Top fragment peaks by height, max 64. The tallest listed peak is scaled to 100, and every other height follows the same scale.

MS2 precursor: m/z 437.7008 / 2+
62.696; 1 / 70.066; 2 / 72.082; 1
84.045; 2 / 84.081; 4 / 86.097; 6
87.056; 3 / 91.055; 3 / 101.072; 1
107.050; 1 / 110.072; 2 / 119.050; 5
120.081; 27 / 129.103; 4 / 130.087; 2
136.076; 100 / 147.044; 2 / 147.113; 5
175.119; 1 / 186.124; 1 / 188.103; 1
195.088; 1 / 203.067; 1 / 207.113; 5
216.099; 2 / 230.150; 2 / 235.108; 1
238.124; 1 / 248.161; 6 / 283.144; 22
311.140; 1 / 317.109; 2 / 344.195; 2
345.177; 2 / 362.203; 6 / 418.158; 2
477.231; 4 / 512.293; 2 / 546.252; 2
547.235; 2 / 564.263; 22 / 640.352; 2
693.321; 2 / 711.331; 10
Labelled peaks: 147.113 (y1), 248.161 (y2), 362.203 (y3), 477.231 (y4), 564.263 (y5), 711.331 (y6), 311.140 (b2), 129.103 (y1-18), 130.087 (y1-17), 230.150 (y2-18), 344.195 (y3-18), 345.177 (y3-17), 546.252 (y5-18), 547.235 (y5-17), 693.321 (y6-18), 283.144 (a2), 188.103 (internal NT-28), 203.067 (internal SD), 207.113 (internal FS-28), 216.099 (internal NT), 235.108 (internal FS), 317.109 (internal SDN), 418.158 (internal SDNT), 84.081 (imm K-17), 87.056 (imm N), 120.081 (imm F), 136.076 (imm Y)
Shortlist:
* YFSDNTK 99%
Modified residues: none
Error: +0.2 ppm
Share of listed intensity explained: 87%
Bond coverage: 6 of 6
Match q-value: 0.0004
Observed mass: 873.387 Da
Stretches of unproven order: none

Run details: For digestion, trypsin was used. For these spectra the fragmentation method was HCD.